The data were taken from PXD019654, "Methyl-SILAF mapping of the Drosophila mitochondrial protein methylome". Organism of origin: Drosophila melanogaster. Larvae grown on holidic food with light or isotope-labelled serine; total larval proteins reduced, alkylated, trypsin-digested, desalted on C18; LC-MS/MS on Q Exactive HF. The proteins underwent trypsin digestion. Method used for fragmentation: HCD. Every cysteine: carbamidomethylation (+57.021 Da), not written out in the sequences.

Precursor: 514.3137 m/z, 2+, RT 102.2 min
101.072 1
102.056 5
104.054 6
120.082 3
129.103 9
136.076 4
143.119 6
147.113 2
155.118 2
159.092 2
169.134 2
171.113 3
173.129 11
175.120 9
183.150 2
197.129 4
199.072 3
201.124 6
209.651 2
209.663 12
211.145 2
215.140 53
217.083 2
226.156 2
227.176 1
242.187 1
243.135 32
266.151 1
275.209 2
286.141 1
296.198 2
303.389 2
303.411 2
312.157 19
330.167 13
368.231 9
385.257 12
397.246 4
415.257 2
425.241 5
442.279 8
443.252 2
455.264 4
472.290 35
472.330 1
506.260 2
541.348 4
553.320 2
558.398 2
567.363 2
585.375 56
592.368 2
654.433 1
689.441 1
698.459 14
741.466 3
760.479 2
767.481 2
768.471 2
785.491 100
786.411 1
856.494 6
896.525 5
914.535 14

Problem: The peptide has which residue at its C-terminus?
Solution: Arginine (R)

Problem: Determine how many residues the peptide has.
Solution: Residue count: 9.

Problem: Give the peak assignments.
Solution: y(1) 175.120; y(3) 385.257; y(4) 472.290; y(5) 585.375; y(6) 698.459; y(7) 785.491; y(8) 914.535; b(2) 243.135; b(3) 330.167; b(4) 443.252; y(3)-NH3 368.231; y(4)-NH3 455.264; y(5)-H2O 567.363; y(7)-H2O 767.481; y(7)-NH3 768.471; y(8)-H2O 896.525; b(3)-H2O 312.157; b(4)-H2O 425.241; a(2) 215.140; a(4) 415.257; SI-CO internal 173.129; PI-CO internal 183.150; ES-H2O internal 199.072; SI internal 201.124; PI internal 211.145; ES internal 217.083; IL internal 227.176; imm E 102.056

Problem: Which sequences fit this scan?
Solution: {"LESILSPIR": "very high"}
Likely interfering peptide: MPKPVVQAMGILKK (3+), giving y(1) 147.113; y(2) 275.209; b(5) 553.320; y(5) 558.398; y(6) 689.441; y(7) 760.479